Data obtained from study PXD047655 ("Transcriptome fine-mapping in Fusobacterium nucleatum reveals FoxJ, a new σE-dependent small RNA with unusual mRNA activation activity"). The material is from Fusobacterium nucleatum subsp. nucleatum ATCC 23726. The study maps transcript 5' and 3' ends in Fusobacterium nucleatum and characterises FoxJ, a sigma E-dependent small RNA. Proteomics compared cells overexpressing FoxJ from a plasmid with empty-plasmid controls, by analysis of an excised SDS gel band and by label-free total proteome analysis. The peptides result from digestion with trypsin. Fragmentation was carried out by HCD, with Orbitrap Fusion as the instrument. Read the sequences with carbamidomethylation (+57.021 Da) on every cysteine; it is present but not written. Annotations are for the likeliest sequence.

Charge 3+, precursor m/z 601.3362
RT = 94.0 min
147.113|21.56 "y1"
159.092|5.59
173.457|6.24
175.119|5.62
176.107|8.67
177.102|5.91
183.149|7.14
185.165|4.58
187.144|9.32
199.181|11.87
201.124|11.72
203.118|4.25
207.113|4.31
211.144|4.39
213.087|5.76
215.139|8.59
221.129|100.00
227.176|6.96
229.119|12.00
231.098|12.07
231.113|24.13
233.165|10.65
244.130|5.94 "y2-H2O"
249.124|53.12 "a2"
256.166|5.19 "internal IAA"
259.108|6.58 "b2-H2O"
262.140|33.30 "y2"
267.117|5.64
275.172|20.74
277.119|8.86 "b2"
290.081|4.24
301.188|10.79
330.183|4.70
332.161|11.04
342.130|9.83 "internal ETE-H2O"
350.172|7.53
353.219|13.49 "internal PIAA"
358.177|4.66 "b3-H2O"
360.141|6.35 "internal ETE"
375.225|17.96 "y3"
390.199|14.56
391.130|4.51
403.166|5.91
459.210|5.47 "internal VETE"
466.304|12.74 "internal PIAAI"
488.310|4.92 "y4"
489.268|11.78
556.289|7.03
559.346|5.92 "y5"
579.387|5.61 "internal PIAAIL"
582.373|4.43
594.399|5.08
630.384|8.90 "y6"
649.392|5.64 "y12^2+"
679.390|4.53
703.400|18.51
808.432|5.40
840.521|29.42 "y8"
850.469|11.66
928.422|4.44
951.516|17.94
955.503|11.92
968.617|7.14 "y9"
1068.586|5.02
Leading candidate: EFVETEVKPIAAILDK (high, 99%)
Modified residues: none
Monoisotopic mass: 1800.9873 Da
Precursor error: -0.3 ppm
Share of listed intensity explained: 37%
Bonds covered: 10 of 15
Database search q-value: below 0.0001
From protein: Rubredoxin (bcd, D5RDA0)
Order not shown by the fragments: E1-F2, V3-E4, T5-V7, P9-I10
Another precursor seems to contribute: TFTFTLVDGAK, charge 2, m/z 600.32; its peaks: y3 275.17, b3 350.17, y4 390.20, y5 489.27, y7 703.40, y8 850.47, y9 951.52